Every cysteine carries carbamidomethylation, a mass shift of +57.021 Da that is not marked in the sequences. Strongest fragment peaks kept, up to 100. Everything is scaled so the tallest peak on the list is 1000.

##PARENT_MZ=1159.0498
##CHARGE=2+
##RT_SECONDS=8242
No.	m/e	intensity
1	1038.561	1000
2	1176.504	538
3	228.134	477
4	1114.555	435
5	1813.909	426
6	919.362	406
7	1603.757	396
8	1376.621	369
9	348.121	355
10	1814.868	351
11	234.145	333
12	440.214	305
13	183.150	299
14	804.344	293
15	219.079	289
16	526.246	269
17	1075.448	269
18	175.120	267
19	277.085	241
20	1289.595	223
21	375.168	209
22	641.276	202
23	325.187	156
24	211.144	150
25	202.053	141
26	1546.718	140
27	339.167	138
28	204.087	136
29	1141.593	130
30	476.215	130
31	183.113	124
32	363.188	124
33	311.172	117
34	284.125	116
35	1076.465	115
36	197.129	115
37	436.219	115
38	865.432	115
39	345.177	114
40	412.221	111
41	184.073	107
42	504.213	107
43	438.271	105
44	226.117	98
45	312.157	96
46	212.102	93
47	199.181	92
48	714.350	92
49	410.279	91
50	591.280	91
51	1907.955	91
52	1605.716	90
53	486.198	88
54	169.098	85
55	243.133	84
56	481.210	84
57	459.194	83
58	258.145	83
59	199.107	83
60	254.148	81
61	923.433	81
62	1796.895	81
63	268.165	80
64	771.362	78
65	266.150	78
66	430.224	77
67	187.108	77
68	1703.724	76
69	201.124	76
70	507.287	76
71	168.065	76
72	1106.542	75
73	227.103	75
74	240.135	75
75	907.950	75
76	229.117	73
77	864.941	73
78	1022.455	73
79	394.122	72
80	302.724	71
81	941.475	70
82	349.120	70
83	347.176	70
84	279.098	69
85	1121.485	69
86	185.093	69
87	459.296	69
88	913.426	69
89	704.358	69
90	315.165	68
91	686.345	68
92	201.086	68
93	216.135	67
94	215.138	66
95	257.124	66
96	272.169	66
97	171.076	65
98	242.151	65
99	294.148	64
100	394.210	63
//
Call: GVAM(ox)EPIGGLSITGVDYDYESK
Assignment confidence: near certain
Not ruled out: none
PTMs: oxidation on M4 | Elemental formula: C101H157N23O37S | Calculated monoisotopic mass: 2316.0831 Da | Precursor error: +0.8 ppm | Share of listed intensity explained: 47% | Bonds covered: 15 of 21 | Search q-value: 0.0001 | Source protein: Low-density lipoprotein receptor-related protein (lrp-1, Q04833) | Location: 2147-2168 | Taxon: Caenorhabditis elegans | Residues whose order the peaks leave open: G1-A3, P6-I7, G9-L10, G14-V15, S21-K22
Ion assignments: 234.15 y2, 363.19 y3, 526.25 y4, 641.28 y5, 804.34 y6, 919.36 y7, 1075.45 y9, 1176.50 y10, 1289.60 y11, 1376.62 y12, 1546.72 y14, 1603.76 y15, 1813.91 y17, 228.13 b3, 375.17 b4, 504.21 b5, 714.35 b7, 771.36 b8, 941.48 b10, 1141.59 b12, 216.14 y2-H2O, 345.18 y3-H2O, 311.17 b4-CH4SO, 440.21 b5-CH4SO, 486.20 b5-H2O, 347.18 a4, 476.22 a5, 240.14 internal-GLS-H2O, 258.15 internal-GLS, 268.17 internal-PIG, 315.17 internal-GGLS, 325.19 internal-PIGG, 348.12 internal-AM(ox)E, 394.12 internal-DYD, 438.27 internal-PIGGL

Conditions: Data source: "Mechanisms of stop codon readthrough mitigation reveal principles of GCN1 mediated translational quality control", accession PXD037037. The study's record names Caenorhabditis elegans and Homo sapiens. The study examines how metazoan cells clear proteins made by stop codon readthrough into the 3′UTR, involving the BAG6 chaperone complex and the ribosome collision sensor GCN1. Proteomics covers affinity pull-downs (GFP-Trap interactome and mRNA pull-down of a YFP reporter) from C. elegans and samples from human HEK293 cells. The protein sample was treated with trypsin for digestion. The fragmentation method was HCD, and the measurements were made on Q Exactive HF.